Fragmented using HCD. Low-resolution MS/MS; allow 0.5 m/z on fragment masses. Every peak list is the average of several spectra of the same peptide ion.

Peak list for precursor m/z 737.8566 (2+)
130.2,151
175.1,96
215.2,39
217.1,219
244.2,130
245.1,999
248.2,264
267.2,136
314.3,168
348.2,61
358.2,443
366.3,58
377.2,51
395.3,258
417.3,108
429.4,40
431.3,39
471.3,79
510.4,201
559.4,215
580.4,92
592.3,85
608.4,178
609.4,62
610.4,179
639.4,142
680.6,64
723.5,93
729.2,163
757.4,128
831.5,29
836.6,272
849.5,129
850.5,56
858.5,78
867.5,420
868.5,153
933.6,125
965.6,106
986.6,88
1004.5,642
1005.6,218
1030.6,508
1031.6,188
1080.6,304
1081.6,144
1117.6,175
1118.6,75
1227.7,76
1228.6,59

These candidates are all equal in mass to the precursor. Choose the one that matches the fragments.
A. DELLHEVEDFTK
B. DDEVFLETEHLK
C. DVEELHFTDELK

A (DELLHEVEDFTK). b and y ions matched to peaks: 17 for A, 2 for B and 4 for C.

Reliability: high
Peak identities: y1-NH3 at 130.2, a2 at 217.1, b2 at 245.1, y2 at 248.2, b3 at 358.2, y3-H2O at 377.2, y3 at 395.3, b4 at 471.3, y4 at 510.4, y9++ at 559.4, a5 at 580.4, b5 at 608.4, b5 isotope at 609.4, y5 at 639.4, y11++ at 680.6, precursor-H2O++ at 729.2, b7 at 836.6, y7-H2O at 849.5, y7 at 867.5, y7 isotope at 868.5, b8 at 965.6, y8-H2O at 986.6, y8 at 1004.5, y8 isotope at 1005.6, b9 at 1080.6, b9 isotope at 1081.6, y9 at 1117.6, y9 isotope at 1118.6, b10 at 1227.7, b10 isotope at 1228.6